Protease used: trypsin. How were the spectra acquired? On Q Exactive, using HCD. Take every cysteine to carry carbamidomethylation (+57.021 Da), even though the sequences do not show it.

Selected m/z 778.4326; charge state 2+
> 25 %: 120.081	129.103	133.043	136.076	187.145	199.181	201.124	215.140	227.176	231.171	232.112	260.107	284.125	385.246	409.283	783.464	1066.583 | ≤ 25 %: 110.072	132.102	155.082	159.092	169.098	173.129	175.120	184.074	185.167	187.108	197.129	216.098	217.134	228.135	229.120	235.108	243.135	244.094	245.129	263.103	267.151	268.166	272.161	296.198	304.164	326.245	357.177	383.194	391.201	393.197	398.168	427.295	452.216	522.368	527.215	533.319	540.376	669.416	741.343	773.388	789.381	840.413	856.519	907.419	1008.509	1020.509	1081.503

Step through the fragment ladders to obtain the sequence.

Since the precursor at m/z 778.4326 has charge 2+, its neutral mass is 1554.851 Da.

y ions, from the C-terminus, starting at water plus a proton (19.018):
y1 132.102: +113.084 = L/I
y2 231.171: +99.069 = V
y3 391.201: +160.030 = C(+57.02)
y(n) 773.388: +382.187 = a gap that this step does not resolve
Final y -> MH+: 782.47 = a gap that this step does not resolve

b ladder, starting at 1.007 for a proton, read from the N-terminus:
b2 227.176: +226.169 = a gap consistent with L/I + L/I
b3 326.245: +99.069 = V
b4 427.295: +101.050 = T
b5 540.376: +113.081 = L/I
b6 669.416: +129.040 = E
b7 783.464: +114.048 = N
b(n) 1066.583: +283.119 = a gap that fits P + W (order open)

From b 1066.583, y 391.201 and the neutral mass: 99.08 = V

Partial sequence: {226.169}VTLEN{283.119}VCVL. L is written for L/I.

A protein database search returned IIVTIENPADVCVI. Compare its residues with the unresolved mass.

II accounts for the 226.169 gap (calc. 226.168).
PAD accounts for the 283.119 gap (calc. 283.117).
Total: 1554.833 Da calculated, 1554.851 Da from the precursor.

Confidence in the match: near certain
Annotated peaks: y1 at 132.102; immonium C(cam) at 133.043; a2 at 199.181; b2 at 227.176; y2 at 231.171; PAD internal at 284.125; b3 at 326.245; IEN internal at 357.177; PADV internal at 383.194; y3 at 391.201; NPAD internal at 398.168; b4-H2O at 409.283; b4 at 427.295; b5-H2O at 522.368; b5 at 540.376; b6 at 669.416; y7 at 773.388; b7 at 783.464; b10 at 1066.583